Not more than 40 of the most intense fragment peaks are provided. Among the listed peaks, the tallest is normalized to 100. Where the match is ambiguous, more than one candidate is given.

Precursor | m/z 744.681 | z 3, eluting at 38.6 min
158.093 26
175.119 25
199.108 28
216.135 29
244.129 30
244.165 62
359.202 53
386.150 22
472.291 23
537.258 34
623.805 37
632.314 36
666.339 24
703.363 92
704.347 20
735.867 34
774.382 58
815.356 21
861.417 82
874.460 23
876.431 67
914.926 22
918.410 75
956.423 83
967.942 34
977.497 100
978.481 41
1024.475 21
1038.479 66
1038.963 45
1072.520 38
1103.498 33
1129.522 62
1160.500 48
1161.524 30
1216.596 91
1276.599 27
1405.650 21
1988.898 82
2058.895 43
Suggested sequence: [+57.0215]-VSC[+57.0215]ISSHGAFGPNSAAC[+57.0215]LPSR
Posterior probability: 75%
Observed mass: 2231.021 Da
Interpreted peaks: {"y1-NH3": 158.093, "y1": 175.119, "a2": 216.135, "b2": 244.129, "y3": 359.202, "b3-H2O": 386.150, "y4": 472.291, "y5": 632.314, "y6": 703.363, "y7": 774.382, "y8": 861.417, "y18(2+)": 914.926, "b9": 956.423, "y20(2+)": 1038.479, "y10": 1072.520, "b10": 1103.498, "y11": 1129.522, "b11": 1160.500, "y12": 1276.599, "y19": 1988.898, "y20-NH3": 2058.895}

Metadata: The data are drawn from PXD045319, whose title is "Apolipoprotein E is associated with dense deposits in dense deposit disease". The sample derives from Homo sapiens. The study compares the glomerular proteome of two forms of C3 glomerulopathy, dense deposit disease and C3 glomerulonephritis, to explain why deposits appear dense only in dense deposit disease. Glomeruli were laser-microdissected from kidney biopsies of patient cases and controls and analysed by label-free LC-MS/MS. The sample: material: laser-microdissected glomeruli (FFPE kidney biopsy); clinical group: dense deposit disease. The proteins underwent trypsin digestion.